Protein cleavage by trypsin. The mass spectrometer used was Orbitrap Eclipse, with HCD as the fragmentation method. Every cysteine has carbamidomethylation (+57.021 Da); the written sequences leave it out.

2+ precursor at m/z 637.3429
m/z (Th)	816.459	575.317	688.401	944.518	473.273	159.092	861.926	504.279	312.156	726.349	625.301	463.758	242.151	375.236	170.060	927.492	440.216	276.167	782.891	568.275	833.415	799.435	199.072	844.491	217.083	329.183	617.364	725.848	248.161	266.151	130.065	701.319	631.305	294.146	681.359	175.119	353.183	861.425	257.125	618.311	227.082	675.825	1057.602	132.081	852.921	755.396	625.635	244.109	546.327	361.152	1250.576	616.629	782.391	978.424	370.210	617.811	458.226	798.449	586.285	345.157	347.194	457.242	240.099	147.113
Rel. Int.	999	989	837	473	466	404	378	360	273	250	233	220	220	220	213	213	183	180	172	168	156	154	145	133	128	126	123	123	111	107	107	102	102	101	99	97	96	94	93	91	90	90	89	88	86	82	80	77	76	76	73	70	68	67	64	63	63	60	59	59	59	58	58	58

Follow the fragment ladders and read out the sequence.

Precursor: m/z 637.3429; charge: 2+; neutral mass: 1272.671 Da.

y series from the C-terminal end, starting value H2O + H+ (19.018):
y1 175.119: +156.101 = R
y2 276.167: +101.048 = T
y3 375.236: +99.069 = V
y4 504.279: +129.043 = E
y5 575.317: +71.038 = A
y6 688.401: +113.084 = L/I
y7 816.459: +128.058 = Q
y8 944.518: +128.059 = Q
y9 1057.602: +113.084 = L/I
The last y ion falls 216.08 short of MH+, which corresponds to a gap that may be D + T, or E + S (this step gives no order)

Stepping through the b ions from the N-terminus, beginning from a proton (1.007):
b2 217.083: +216.076 = a gap that may be D + T, or E + S (this step gives no order)
b4 458.226: +241.143 = a gap that may be L/I + Q (this step gives no order)
b5 586.285: +128.059 = Q

Putting the steps together: (216.076 Da)LQQLAEVTR. This is not a full sequence. L stands for leucine or isoleucine, which have the same mass.

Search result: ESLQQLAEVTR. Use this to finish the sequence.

Gap 216.076 -> ES (216.075)
The whole peptide comes to 1272.667 Da, against 1272.671 measured.

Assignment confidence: very strong, 99%
Matched peaks:
175.119: y1+
199.072: b2-H2O+
217.083: b2+
242.151: LQ internal
257.125: QQ internal
276.167: y2+
312.156: b3-H2O+
329.183: SLQ internal
370.210: LQQ internal
375.236: y3+
440.216: b4-H2O+
457.242: SLQQ internal
458.226: b4+
463.758: y8-H2O++
504.279: y4+
568.275: b5-H2O+
575.317: y5+
586.285: b5+
681.359: b6-H2O+
688.401: y6+
798.449: y7-H2O+
799.435: y7-NH3+
816.459: y7+
927.492: y8-NH3+
944.518: y8+
1057.602: y9+